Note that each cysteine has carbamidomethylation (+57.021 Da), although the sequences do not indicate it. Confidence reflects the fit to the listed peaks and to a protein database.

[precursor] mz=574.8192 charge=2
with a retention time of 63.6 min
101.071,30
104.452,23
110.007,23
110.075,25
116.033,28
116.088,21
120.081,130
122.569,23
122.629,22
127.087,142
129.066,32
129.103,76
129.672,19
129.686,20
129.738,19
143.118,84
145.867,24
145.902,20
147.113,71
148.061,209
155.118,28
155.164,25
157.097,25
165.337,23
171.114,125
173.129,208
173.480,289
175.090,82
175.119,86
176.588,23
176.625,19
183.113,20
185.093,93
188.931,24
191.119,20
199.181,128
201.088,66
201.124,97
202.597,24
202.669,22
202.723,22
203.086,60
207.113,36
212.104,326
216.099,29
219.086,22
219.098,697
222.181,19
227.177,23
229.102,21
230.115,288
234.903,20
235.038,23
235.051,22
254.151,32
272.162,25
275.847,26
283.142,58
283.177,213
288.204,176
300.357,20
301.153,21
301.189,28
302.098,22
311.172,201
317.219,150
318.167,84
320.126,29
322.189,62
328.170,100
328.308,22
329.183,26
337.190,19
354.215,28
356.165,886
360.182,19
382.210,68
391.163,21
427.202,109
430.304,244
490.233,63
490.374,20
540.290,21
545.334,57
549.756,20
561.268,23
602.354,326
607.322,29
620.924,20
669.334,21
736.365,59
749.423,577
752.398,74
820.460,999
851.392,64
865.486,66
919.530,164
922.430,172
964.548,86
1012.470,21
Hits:
- GATVAFGDIGLK [almost certain, 99%]
Modified residues: none
Bond coverage: 9 of 11
From protein: Large ribosomal subunit protein uL16 (rplP, Q72CH3)
Location: 24-35
Protein's organism: Nitratidesulfovibrio vulgaris
Stretches of unproven order: G1-A2, G10-L11
Annotated peaks: 147.113 [y(1)], 317.219 [y(3)], 430.304 [y(4)], 545.334 [y(5)], 602.354 [y(6)], 749.423 [y(7)], 820.460 [y(8)], 919.530 [y(9)], 129.066 [b(2)], 230.115 [b(3)], 329.183 [b(4)], 129.103 [y(1)-H2O], 212.104 [b(3)-H2O], 311.172 [b(4)-H2O], 382.210 [b(5)-H2O], 101.071 [a(2)], 301.189 [a(4)], 254.151 [internal ATV-H2O], 272.162 [internal ATV], 320.126 [internal FGD], 391.163 [internal AFGD], 120.081 [imm. F]

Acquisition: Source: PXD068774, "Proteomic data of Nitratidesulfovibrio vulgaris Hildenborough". Source species: Nitratidesulfovibrio vulgaris str. Hildenborough. Sample conditions: strain: Hildenborough DSM 644; material: whole cell pellet; treatment: no sulfamethoxazole; dose: 0 µM; medium: hydrogen, acetate, sulfate; time: day 31, late stationary phase; extract: tryptic digest of crude extract. Digestion: trypsin. The measurements used Orbitrap Fusion as the mass spectrometer and HCD for fragmentation.